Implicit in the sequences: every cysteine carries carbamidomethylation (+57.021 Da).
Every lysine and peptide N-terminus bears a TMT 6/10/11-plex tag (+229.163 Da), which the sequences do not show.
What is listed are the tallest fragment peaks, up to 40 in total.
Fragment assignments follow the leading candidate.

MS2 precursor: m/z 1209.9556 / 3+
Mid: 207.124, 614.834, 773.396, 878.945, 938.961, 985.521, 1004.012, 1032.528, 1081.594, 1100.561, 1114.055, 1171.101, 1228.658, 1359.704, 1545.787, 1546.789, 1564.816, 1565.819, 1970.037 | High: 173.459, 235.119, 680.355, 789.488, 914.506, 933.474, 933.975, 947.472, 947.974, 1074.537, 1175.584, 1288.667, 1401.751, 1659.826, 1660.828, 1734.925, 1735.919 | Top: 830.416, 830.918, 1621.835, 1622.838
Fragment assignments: {"914.506": "y9", "1074.537": "y10", "1175.584": "y11", "1288.667": "y12", "1401.751": "y13", "1564.816": "y14", "1621.835": "y15", "1734.925": "y16", "789.488": "b3", "1081.594": "b5", "1228.658": "b6", "614.834": "b6++", "1359.704": "b7", "680.355": "b7++", "1545.787": "b8", "773.396": "b8++", "1659.826": "b9", "830.416": "b9++", "878.945": "b10++", "947.472": "b11++", "1004.012": "b12++", "1032.528": "b13++", "1114.055": "b14++", "938.961": "b11-NH3++", "207.124": "int PH-CO", "235.119": "int PH", "830.918": "b9++ isotope", "947.974": "b11++ isotope", "1546.789": "b8 isotope", "1565.819": "y14 isotope", "1622.838": "y15 isotope", "1660.828": "b9 isotope", "1735.919": "y16 isotope"}
Rank 1: SKDYEFMWNPHLGYILTCPSNLGTGLR (almost certain)
Calculated mass: 3626.8420 Da; Bonds covered: 15 of 26; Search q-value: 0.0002; Protein's organism: Homo sapiens; Residues the ladder does not order: S1-D3, Y4-E5, P19-R27

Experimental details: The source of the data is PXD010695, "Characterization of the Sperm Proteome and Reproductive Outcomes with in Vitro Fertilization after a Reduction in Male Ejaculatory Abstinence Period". Source organism: Homo sapiens. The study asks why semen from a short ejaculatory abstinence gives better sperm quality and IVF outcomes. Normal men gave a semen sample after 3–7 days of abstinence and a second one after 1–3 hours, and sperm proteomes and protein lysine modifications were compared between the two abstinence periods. The sample: material: sperm from semen; clinical group: normal. The digesting enzyme was trypsin. Acquisition details: instrument Orbitrap Fusion, fragmentation HCD.